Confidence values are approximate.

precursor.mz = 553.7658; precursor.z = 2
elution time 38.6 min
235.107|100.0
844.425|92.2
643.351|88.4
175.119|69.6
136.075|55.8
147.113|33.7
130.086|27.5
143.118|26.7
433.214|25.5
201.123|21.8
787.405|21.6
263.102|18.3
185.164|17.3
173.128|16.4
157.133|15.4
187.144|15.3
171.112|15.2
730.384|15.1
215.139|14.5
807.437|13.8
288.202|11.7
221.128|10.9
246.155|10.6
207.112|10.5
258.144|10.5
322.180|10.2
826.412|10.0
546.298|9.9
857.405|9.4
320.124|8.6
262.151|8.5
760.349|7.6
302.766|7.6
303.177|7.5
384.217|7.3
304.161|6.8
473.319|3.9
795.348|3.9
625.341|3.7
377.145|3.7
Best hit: DFGGSPIGNSR
Match confidence: 99%
Other possibilities: none close
Mass error: +1.6 ppm
Precursor neutral mass: 1105.517 Da
Residues the ladder does not order: D1-F2, G8-N9
Ions assigned: 235.107: a2, 844.425: y9, 643.351: y6, 175.119: y1, 143.118: internal IG-CO, 433.214: y4, 787.405: y8, 263.102: b2, 171.112: internal IG, 730.384: y7, 322.180: y6^2+, 826.412: y9-H2O, 546.298: y5, 320.124: b3, 262.151: y2, 625.341: y6-H2O, 377.145: b4

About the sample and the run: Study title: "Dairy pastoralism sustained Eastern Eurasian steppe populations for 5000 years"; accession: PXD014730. Conditions of this sample: organism: Homo sapiens (ancient); material: dental calculus; extract: demineralized, SP3 protein extraction. Digestion was done with trypsin. What were the spectra measured on? Q Exactive.